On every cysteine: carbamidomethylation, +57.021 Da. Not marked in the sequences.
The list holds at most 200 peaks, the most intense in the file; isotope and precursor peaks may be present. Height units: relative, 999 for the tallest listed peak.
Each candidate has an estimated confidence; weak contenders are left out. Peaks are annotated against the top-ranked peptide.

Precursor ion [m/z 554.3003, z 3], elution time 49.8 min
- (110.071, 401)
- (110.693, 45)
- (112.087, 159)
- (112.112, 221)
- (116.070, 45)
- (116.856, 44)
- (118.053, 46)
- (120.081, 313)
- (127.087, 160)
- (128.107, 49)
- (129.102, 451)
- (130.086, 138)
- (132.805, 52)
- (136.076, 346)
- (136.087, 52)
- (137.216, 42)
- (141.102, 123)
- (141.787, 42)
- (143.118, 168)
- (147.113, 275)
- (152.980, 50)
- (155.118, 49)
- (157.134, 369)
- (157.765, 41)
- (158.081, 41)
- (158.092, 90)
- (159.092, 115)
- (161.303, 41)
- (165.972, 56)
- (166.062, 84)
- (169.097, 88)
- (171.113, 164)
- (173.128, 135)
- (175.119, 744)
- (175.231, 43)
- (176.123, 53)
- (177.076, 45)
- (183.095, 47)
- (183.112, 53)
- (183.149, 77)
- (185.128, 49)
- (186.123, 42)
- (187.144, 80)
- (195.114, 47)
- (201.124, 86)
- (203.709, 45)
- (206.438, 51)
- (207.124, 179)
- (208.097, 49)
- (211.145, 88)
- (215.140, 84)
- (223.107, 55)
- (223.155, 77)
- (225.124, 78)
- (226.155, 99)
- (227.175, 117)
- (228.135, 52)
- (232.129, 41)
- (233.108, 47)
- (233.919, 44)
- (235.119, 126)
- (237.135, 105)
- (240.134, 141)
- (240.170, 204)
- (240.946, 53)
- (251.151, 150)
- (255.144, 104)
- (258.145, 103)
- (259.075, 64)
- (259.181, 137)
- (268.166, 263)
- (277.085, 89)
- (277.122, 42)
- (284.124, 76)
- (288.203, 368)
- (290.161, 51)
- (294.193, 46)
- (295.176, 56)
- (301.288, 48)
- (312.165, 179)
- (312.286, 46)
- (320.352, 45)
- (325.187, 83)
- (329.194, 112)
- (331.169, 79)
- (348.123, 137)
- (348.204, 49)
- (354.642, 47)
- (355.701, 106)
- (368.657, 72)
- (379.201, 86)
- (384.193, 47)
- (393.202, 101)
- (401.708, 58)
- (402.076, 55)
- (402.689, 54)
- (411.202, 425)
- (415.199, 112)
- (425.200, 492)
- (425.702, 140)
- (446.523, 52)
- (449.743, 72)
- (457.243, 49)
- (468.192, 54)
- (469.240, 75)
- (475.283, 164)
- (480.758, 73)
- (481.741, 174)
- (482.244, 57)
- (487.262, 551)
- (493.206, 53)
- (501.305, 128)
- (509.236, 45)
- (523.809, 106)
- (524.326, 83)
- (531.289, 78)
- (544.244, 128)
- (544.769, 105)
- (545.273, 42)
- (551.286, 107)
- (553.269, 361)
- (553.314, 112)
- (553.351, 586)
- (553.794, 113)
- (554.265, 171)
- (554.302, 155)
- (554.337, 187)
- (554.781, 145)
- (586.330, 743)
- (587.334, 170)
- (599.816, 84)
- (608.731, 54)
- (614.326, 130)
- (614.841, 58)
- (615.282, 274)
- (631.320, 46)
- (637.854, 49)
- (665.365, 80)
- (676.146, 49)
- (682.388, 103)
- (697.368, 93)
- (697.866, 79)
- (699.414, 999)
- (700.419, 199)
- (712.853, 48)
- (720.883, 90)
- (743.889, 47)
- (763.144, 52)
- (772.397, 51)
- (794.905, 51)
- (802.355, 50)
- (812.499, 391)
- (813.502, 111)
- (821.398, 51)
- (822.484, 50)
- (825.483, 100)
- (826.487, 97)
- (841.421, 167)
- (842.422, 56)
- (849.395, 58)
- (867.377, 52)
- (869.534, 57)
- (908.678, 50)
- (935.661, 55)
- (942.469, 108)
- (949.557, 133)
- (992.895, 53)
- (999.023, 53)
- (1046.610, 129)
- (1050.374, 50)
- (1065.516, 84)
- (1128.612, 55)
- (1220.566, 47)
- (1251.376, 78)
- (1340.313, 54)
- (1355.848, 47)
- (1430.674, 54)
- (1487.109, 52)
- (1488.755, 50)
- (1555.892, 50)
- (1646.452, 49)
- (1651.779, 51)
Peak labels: 175.119 [y1 +R], 329.194 [y3 +PG], 487.262 [y5 +GT], 586.330 [y6 +V], 699.414 [y7 +I], 812.499 [y8 +I], 949.557 [y9 +H], 475.283 [y9++], 1046.610 [y10 +P], 523.809 [y10++], 415.199 [b3 +(ac)-LQM], 544.244 [b4 +E], 615.282 [b5 +A], 849.395 [b7 +PH], 425.200 [b7++], 481.741 [b8++ +I], 743.889 [b14++], 158.092 [y1-NH3], 312.165 [y3-NH3], 682.388 [y7-NH3], 614.841 [y12-H2O++], 1488.755 [y14-NH3], 128.107 [a1], 821.398 [a7], 554.302 [prec+++], 240.134 [int VGT-H2O], 258.145 [int VGT], 348.204 [int PHI], 110.071 [imm. H], 112.087 [imm. R-NH3], 176.123 [y1 isotope], 425.702 [b7++ isotope], 482.244 [b8++ isotope], 587.334 [y6 isotope], 700.419 [y7 isotope], 813.502 [y8 isotope]
Ranked matches:
- (ac)-LQMEAPHIIVGTPGR, confident
Mods: acetylation on the N-terminus; Chemical formula: C73H121N21O21S; Error: +1.4 ppm; Matched intensity: 35%; Bonds covered: 10 of 14; Protein match: Eukaryotic initiation factor 4A-I (EIF4A1, P60842); Location: 147-161; Protein's organism: Homo sapiens; Measured neutral mass: 1659.879 Da; Stretches of unproven order: L1-M3, G11-T12, P13-G14

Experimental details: Taxonomy: Homo sapiens. Experimental condition: clinical group: histologically normal; time: adult; material: testis; extract: SDS-PAGE gel protein fractionation; method: gel fractionation, LTQ Orbitrap Elite; fraction: 15. Digestion: trypsin. Ions fragmented via HCD.